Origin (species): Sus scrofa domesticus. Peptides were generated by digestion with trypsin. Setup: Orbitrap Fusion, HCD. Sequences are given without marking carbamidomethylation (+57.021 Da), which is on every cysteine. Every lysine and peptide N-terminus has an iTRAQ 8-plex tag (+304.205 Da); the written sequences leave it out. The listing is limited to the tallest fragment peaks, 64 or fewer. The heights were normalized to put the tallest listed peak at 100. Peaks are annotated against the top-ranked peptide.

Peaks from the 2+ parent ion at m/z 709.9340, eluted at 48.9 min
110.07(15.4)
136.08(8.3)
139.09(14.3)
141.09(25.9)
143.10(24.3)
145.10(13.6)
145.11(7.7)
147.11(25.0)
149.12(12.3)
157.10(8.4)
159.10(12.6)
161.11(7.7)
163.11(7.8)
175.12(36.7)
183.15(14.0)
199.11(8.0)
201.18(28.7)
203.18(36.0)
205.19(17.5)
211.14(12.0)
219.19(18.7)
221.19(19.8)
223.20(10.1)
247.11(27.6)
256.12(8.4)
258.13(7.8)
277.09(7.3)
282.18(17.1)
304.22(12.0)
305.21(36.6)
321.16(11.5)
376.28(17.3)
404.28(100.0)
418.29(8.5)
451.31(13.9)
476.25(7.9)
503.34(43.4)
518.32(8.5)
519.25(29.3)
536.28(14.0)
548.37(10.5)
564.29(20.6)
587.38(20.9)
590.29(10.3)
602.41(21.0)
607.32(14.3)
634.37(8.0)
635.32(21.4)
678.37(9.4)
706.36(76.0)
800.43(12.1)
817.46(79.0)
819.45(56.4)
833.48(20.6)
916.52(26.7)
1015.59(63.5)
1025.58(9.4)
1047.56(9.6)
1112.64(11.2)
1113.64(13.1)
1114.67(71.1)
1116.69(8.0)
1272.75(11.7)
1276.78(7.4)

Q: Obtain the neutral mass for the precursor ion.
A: 1417.853 Da [(m/z − 1.00728) × 2].

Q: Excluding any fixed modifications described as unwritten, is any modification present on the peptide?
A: No reportable modification.

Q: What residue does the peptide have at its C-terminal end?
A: It is arginine (R).

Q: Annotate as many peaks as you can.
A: 175.12 y1+ +R, 536.28 y4+ +PTY, 607.32 y5+ +A, 817.46 y7+ +PI, 916.52 y8+ +V, 1015.59 y9+ +V, 404.28 b1+ +V, 503.34 b2+ +V, 602.41 b3+ +V, 321.16 y2-NH3+, 519.25 y4-NH3+, 590.29 y5-NH3+, 800.43 y7-NH3+, 376.28 a1+, 282.18 internal-PIA, 136.08 immonium Y

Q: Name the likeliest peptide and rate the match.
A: VVVPIAPTYR (almost certain, 99%)

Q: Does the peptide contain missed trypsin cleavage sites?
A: None present.

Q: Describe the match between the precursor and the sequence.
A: Using the theoretical m/z of 709.9373, one obtains an error of -4.6 ppm.